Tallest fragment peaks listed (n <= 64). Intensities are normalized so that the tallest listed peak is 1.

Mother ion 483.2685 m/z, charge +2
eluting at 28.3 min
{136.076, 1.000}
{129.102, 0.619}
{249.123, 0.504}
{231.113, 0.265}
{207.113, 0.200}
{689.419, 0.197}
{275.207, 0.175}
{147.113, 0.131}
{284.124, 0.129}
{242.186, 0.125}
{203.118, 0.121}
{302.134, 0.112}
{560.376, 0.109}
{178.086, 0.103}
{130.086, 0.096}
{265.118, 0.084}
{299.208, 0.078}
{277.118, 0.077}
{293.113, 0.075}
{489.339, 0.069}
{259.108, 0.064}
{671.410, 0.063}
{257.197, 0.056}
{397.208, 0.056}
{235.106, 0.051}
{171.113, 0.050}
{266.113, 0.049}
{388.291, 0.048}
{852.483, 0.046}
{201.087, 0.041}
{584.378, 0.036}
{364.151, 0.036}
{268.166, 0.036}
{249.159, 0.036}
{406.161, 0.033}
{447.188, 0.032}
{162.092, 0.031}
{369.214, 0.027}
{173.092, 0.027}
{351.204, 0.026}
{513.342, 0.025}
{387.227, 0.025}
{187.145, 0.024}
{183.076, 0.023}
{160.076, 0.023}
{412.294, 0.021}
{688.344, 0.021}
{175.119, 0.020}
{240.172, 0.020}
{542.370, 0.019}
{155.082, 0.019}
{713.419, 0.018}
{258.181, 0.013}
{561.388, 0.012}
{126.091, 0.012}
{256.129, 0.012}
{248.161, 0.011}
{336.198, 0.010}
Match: (ac)-AYEATLKK (prob. 0.90)
Modifications: acetylation on the N-terminus; Intensity explained: 73%; Backbone bonds with an ion: 7 of 7; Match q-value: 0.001; Order taken from the database: none
Identified fragments: 129.10 (y1-H2O) | 130.09 (y1-NH3) | 136.08 (Y immonium) | 147.11 (y1) | 155.08 (int(AT-H2O)) | 173.09 (int(AT)) | 183.08 (int(EA-H2O)) | 201.09 (int(EA)) | 242.19 (int(LK)) | 249.12 (a2) | 257.20 (y2-H2O) | 258.18 (y2-NH3) | 259.11 (b2-H2O) | 265.12 (int(YE-CO)) | 275.21 (y2) | 277.12 (b2) | 284.12 (int(EAT-H2O)) | 293.11 (int(YE)) | 302.13 (int(EAT)) | 364.15 (int(YEA)) | 388.29 (y3) | 406.16 (b3) | 489.34 (y4) | 542.37 (y5-H2O) | 560.38 (y5) | 671.41 (y6-H2O) | 689.42 (y6) | 852.48 (y7)

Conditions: Peptides were generated by digestion with trypsin. Data acquired on Q Exactive.